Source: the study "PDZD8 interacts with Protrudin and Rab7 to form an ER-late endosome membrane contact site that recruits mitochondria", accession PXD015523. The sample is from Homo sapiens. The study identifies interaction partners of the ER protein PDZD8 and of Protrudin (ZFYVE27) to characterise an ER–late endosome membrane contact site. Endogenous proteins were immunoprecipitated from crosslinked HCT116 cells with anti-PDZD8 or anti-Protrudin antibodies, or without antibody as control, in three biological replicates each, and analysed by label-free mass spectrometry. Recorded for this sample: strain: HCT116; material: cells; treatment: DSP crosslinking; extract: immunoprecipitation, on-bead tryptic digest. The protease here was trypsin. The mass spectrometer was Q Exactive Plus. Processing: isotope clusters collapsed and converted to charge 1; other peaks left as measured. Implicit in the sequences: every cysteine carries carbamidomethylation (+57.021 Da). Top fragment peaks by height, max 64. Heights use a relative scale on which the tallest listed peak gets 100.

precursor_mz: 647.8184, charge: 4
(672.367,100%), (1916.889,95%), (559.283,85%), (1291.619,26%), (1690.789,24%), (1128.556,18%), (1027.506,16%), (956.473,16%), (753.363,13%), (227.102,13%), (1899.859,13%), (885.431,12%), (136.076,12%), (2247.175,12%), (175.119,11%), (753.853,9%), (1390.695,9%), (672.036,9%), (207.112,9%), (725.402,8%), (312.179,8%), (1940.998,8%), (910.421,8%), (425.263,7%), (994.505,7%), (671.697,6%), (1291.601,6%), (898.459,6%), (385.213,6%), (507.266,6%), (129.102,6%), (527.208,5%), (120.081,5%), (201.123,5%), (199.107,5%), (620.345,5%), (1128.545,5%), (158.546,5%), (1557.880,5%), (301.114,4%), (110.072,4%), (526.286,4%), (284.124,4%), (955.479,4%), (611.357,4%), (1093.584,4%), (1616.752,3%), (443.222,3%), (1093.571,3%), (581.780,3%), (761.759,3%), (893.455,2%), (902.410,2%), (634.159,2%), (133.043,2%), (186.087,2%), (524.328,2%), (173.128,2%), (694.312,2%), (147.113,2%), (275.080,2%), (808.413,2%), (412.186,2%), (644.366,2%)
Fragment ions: y1 (175.119), y2 (312.179), y3 (425.263), y4 (524.328), y5 (611.357), y6 (725.402), y7 (885.431), y7 2+ (443.222), y8 (956.473), y9 (1027.506), y10 (1128.556), y11 (1291.619), y12 (1390.695), y13 2+ (753.363), y15 (1690.789), y16 2+ (910.421), y17 (1916.889), b5 (559.283), b6 (672.367), b7 2+ (385.213), b8 (898.459), b9 (955.479), y14-NH3 (1616.752), y17-NH3 (1899.859), b2-NH3 2+ (120.081), internal GQ (186.087), internal PE-CO (199.107), internal PE (227.102), internal CN (275.080), internal PEG (284.124), internal GQD (301.114), internal PEGQD (527.208), immonium H (110.072), immonium C(cam) (133.043), immonium Y (136.076)
Candidate sequences:
1. RVSTDLPEGQDVYTAACNSVIHR	99%
PTMs: only the fixed ones | Elemental formula: C108H174N34O38S | Theoretical neutral mass: 2587.2449 Da | Intensity explained: 80% | Source protein: Probable E3 ubiquitin-protein ligase HERC1 (HERC1, Q15751) | Position in protein: 1426-1448 | Protein's organism: Homo sapiens | Stretches of unproven order: R1-D5